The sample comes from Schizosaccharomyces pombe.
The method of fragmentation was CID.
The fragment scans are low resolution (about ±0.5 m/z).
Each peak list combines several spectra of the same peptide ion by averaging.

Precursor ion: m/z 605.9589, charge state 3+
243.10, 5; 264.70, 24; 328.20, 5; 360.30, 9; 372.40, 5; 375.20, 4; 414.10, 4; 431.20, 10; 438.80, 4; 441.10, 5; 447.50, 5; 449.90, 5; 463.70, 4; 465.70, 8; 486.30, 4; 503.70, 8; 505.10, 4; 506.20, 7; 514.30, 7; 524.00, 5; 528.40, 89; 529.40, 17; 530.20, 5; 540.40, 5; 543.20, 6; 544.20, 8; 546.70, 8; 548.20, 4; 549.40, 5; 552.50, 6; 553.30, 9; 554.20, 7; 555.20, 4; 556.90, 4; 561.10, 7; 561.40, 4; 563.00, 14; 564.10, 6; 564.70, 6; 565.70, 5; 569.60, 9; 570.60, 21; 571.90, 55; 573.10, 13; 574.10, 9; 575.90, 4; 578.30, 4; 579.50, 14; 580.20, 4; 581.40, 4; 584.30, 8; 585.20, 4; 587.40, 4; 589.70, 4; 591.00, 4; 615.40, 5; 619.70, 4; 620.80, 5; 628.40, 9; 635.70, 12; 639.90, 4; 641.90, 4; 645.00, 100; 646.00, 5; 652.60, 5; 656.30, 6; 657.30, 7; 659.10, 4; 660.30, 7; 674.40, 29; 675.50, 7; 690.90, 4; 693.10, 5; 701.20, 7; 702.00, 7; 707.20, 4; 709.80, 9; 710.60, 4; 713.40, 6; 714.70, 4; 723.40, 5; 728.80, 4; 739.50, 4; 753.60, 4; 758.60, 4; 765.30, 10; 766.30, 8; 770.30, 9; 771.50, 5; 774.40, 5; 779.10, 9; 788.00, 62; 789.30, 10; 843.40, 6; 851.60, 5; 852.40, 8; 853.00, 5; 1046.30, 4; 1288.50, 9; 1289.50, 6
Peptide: IDGQFLDEQGNAPAGQR [0.99]
PTMs: none; Chemical formula: C76H118N24O28; Monoisotopic mass: 1814.8547 Da; Intensity explained: 44%; Bond coverage: 8 of 16; Protein match: CUB1 family protein C30C2.08 (SPAC30C2.08, Q9P6K3); Position in protein: 316-332; Residues whose order the peaks leave open: I1-F5, E8-Q9, N11-A12, G15-R17
Fragment annotation: y5++ at 264.70, y3 at 360.30, y4 at 431.20, y5 at 528.40, y5 13C at 529.40, b5 at 561.10, y11-H2O++ at 563.00, y11++ at 571.90, y12++ at 628.40, b12-H2O++ at 635.70, b12++ at 645.00, b6 at 674.40, b6 13C at 675.50, y7 at 713.40, y8 at 770.30, b7 at 789.30, b9 at 1046.30, b12 at 1288.50, b12 13C at 1289.50